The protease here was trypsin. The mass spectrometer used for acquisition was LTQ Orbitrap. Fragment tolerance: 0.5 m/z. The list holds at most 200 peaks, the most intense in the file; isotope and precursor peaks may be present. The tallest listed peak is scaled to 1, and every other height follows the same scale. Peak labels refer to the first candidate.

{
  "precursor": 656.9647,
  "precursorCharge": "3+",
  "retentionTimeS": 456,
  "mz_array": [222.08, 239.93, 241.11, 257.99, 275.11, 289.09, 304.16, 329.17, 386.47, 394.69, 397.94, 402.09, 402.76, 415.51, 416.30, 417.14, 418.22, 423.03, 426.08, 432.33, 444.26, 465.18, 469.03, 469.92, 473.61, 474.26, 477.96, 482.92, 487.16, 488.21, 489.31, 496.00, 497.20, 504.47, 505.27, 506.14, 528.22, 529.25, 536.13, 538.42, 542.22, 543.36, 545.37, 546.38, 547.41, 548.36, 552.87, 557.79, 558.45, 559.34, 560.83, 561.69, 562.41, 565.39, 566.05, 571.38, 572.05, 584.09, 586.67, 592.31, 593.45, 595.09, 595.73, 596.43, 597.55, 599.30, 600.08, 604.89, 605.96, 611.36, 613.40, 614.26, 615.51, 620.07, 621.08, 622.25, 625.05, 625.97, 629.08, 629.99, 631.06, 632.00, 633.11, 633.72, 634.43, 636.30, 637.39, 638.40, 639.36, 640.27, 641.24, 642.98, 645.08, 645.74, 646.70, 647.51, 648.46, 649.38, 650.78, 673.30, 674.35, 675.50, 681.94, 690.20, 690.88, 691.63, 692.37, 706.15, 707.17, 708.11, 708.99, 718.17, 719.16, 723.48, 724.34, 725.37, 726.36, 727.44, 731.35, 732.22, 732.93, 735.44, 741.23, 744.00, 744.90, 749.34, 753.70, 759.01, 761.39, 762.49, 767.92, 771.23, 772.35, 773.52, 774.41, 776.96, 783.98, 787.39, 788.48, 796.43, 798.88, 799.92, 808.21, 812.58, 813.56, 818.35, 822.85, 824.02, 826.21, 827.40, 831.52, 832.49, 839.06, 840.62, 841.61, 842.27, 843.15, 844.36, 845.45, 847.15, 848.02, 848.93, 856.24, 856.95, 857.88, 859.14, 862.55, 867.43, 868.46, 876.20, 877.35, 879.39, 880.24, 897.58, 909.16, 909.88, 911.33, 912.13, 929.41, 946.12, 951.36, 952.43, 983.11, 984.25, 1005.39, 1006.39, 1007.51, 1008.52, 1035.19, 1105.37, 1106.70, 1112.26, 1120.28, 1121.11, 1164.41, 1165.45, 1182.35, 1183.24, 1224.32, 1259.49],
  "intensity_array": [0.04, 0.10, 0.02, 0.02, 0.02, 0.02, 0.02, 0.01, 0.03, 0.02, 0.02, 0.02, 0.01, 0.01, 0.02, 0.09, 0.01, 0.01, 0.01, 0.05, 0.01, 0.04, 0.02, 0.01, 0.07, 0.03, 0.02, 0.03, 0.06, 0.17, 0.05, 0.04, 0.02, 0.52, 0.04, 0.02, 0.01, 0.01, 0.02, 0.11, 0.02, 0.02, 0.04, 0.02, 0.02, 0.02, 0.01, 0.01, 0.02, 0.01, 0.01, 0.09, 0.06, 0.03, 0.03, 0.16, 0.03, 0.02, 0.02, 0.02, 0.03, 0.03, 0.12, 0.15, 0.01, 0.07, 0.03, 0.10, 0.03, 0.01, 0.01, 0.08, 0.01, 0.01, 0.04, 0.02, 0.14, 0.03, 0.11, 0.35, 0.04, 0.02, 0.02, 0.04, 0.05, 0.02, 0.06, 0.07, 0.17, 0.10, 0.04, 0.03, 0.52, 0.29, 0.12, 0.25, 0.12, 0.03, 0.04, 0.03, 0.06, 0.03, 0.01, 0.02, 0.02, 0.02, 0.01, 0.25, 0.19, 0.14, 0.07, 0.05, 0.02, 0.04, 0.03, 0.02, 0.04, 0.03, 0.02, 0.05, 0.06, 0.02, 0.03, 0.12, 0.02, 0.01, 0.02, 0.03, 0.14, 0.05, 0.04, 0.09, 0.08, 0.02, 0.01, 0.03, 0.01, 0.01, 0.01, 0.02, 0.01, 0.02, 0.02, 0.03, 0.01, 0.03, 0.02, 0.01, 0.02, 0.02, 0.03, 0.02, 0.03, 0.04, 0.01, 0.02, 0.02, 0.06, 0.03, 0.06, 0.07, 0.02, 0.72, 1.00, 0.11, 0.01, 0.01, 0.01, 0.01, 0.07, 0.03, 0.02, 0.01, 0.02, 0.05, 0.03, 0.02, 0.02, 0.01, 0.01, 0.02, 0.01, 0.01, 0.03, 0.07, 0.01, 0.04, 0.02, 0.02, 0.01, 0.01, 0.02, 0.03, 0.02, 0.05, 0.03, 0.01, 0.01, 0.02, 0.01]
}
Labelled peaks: 417.14 (y3) | 488.21 (y4) | 674.35 (y5) | 761.39 (y6) | 1005.39 (y8) | 629.08 (y10²⁺) | 744.00 (y13²⁺) | 856.24 (y15²⁺) | 571.38 (y15³⁺) | 604.89 (b11²⁺) | 538.42 (b10-H2O²⁺) | 595.73 (b11-H2O²⁺) | 639.36 (b12-H2O²⁺) | 418.22 (y3+i) | 489.31 (y4+i) | 675.50 (y5+i) | 762.49 (y6+i) | 1006.39 (y8+i)
Potential peptides:
#1 EKPQATGHDEDSWAQNR (0.99)
Calculated mass: 1967.8722 Da
Mass error: +0.0 ppm
Matched intensity: 21%
Backbone bonds with an ion: 8 of 16
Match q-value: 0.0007
Measured neutral mass: 1967.872 Da